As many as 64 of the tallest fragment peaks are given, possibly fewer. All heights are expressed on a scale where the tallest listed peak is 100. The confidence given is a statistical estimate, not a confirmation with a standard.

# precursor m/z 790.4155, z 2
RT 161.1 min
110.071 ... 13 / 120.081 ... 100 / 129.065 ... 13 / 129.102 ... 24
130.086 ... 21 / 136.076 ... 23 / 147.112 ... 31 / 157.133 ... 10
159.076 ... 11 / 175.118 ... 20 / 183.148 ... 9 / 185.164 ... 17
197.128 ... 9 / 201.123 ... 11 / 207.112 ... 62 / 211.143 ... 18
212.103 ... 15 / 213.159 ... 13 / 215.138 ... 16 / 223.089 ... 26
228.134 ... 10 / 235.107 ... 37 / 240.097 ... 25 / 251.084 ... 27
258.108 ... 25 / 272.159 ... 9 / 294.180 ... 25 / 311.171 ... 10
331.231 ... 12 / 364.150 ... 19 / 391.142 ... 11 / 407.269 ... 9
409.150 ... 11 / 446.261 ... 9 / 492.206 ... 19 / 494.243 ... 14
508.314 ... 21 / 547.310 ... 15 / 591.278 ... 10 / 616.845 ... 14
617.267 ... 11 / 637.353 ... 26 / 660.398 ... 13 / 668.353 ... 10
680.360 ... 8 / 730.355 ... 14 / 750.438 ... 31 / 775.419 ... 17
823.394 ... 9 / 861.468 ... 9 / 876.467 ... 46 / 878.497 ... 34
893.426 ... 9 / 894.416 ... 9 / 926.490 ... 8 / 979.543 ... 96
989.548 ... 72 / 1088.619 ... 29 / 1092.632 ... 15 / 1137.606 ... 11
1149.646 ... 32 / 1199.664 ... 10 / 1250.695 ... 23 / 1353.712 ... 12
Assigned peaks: y1 +K 147.112; y3 +AI 331.231; y4 +D 446.261; y5 +T 547.310; y6 +I 660.398; y7 +D 775.419; y8 +T 876.467; y9 +L 989.548; y10 +V 1088.619; b2 +SF 235.107; b3 +E 364.150; b4 +Q 492.206; b5 +V 591.278; y1-H2O 129.102; y1-NH3 130.086; y11-NH3 1199.664; a2 207.112; immonium F 120.081
Hits:
#1 SFEQVLTDITDAIK: secure, 99%
Modified residues: none
Elemental formula: C70H114N16O25
Precursor mass error: +1.5 ppm
Explained intensity: 41%
Bond coverage: 11 of 13
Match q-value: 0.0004
Source protein: Serine/threonine-protein kinase DCLK1 (Dclk1, Q9JLM8)
Protein's organism: Mus musculus
Residues the ladder does not order: S1-F2, A12-I13

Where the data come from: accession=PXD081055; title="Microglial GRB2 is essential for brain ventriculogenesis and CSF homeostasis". The sample was taken from Mus musculus. Conditions of this sample: material: whole brain; genotype: microglia-specific Grb2 knockout (Cx3cr1-Cre Grb2 fl/fl); health: hydrocephalus. Digestion was done with trypsin. Spectra from Q Exactive Plus, fragmentation method HCD.